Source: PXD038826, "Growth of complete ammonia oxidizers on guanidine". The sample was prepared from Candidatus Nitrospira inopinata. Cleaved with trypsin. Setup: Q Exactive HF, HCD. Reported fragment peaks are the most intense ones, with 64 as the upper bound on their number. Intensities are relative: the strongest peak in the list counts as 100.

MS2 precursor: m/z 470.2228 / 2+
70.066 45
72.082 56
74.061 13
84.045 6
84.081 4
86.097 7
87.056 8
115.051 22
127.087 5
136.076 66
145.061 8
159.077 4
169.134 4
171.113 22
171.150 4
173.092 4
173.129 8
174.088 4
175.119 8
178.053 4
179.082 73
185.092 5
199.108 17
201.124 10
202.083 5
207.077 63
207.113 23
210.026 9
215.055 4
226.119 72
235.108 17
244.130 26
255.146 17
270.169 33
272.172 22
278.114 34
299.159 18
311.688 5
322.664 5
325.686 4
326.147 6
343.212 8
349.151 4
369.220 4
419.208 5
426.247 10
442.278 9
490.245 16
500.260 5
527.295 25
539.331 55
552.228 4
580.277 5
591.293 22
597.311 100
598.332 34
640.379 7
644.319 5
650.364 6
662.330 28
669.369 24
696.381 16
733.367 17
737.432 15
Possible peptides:
#1 (+43.01)-YAATAM(+15.99)PR (prob. 90%)
Elemental formula: C39H62N12O13S
Share of listed intensity explained: 53%
From protein: Plastocyanin-like domain-containing protein (NITINOP_0723, A0A0S4KVS0)
Position in protein: 1102-1109
Stretches of unproven order: none
Fragment assignments:
mz,ion
70.066,imm P
74.061,imm T
136.076,imm Y
175.119,y1
179.082,a1
207.077,b1
226.119,AAT-H2O internal
244.130,AAT internal
255.146,y2-NH3
272.172,y2
278.114,b2
322.664,y6-H2O^2+
349.151,b3
419.208,y3
426.247,y4-CH4SO
490.245,y4
527.295,y5-CH4SO
591.293,y5
598.332,y6-CH4SO
644.319,y6-H2O
662.330,y6
669.369,y7-CH4SO
733.367,y7